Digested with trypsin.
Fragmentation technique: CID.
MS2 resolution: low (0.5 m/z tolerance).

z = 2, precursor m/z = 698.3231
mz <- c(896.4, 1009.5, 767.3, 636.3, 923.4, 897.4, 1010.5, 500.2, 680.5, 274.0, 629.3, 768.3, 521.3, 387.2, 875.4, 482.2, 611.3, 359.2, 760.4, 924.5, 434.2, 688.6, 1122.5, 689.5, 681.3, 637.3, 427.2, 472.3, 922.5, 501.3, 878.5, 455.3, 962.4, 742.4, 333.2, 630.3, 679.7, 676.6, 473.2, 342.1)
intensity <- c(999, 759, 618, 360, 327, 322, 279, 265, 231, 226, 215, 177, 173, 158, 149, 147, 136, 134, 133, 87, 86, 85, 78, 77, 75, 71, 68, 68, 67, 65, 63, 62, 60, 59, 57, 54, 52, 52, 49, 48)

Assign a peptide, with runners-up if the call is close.
TGDILEMDSTSAR
Posterior probability: 0.99

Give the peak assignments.
y8 = 896.4, y9 = 1009.5, y7 = 767.3, y6 = 636.3, y8+i = 897.4, y9+i = 1010.5, b5 = 500.2, b3 = 274.0, b6 = 629.3, y7+i = 768.3, y5 = 521.3, b4 = 387.2, b8 = 875.4, b5-H2O = 482.2, b6-H2O = 611.3, a4 = 359.2, b7 = 760.4, y4 = 434.2, y6+i = 637.3, a5 = 472.3, b5+i = 501.3, y8-H2O = 878.5, b9 = 962.4, b7-H2O = 742.4, y3 = 333.2, b6+i = 630.3